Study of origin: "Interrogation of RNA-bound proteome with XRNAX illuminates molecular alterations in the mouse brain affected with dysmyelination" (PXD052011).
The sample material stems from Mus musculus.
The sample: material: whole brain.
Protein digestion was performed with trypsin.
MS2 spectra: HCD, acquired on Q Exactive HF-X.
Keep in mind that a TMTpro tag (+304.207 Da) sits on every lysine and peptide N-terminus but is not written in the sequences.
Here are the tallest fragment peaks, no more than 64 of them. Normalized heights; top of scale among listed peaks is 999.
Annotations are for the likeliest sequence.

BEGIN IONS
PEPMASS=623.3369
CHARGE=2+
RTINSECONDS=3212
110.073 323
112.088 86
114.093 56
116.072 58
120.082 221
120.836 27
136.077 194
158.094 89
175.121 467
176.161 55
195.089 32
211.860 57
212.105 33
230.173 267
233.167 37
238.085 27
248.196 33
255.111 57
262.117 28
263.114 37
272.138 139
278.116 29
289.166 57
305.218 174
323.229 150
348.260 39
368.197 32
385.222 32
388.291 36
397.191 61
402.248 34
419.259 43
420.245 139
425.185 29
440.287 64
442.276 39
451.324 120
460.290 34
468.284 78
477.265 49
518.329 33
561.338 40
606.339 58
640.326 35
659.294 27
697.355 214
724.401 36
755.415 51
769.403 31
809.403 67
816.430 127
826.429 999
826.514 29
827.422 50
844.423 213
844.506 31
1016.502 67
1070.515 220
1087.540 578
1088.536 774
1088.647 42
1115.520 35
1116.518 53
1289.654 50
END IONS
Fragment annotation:
- y(1), 175.12
- y(2), 289.17
- y(3), 402.25
- y(5), 606.34
- y(6), 769.40
- y(7), 826.43
- b(1), 420.25
- b(2), 477.27
- b(3), 640.33
- b(4), 697.36
- b(5), 844.42
- y(1)-17, 158.09
- y(2)-17, 272.14
- y(3)-17, 385.22
- y(7)-17, 809.40
- a(5), 816.43
- GYG internal, 278.12
- GYGF internal, 425.19
- imm. R-17, 112.09
- imm. F, 120.08
- imm. Y, 136.08
- whole tag, 305.22
Best hit: N[+0.9840]GYGFINR
How sure: high
Close rivals: nothing close
Mods: deamidation on N1
Molecular formula: C50[13C]7H85N13[15N]2O16
Calculated mass: 1244.6474 Da
Share of listed intensity explained: 47%
Backbone bonds with an ion: 7 of 7
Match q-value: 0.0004
Observed mass: 1244.659 Da